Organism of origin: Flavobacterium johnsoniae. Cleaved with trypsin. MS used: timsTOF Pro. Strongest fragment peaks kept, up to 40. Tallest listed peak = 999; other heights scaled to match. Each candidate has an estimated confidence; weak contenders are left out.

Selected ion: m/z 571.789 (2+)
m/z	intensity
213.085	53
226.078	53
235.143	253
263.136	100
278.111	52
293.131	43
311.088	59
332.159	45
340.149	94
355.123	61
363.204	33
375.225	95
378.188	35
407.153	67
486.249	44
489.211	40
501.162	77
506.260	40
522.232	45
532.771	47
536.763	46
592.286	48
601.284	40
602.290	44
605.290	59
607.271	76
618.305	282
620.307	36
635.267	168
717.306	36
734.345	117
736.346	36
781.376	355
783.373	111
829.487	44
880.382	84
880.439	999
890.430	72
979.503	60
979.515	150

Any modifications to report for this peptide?
No modification to report.

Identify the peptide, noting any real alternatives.
* YVVYNEEVK 0.99

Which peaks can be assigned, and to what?
a2 235.143; b2 263.136; y3 375.225; internal-YNE 407.153; y4-H2O 486.249; y5-NH3 601.284; y5 618.305; y6 781.376; b7-NH3 880.382; y7 880.439; y8 979.515

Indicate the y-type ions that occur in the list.
y3, y5, y6, y7 and y8.

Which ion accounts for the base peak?
m/z 880.439 corresponds to y7, i.e. the last 7 residues (VYNEEVK), charge 1+.

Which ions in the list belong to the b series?
b2.

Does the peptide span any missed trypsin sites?
No missed sites.